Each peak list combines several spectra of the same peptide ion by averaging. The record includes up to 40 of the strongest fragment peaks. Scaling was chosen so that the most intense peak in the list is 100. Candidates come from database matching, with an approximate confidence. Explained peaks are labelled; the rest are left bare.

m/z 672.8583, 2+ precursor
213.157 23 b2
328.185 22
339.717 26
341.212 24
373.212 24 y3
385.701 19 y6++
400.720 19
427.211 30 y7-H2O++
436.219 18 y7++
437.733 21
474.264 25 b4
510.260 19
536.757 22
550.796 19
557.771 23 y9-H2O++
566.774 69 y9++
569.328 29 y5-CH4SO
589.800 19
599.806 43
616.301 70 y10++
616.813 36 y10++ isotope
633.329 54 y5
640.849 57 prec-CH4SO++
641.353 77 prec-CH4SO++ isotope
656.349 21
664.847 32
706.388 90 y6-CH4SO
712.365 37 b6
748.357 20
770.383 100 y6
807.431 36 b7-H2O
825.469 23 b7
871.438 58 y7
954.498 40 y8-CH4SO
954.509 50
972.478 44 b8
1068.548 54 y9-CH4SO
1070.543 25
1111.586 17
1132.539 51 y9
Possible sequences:
#1 LVNFTHLM(ox)PTR - very high
Mods: oxidation on M8 | Molecular formula: C60H97N17O16S | Theoretical neutral mass: 1343.7020 Da | Explained intensity: 73%

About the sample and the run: organism=Zea mays. MS2 fragmentation method: CID.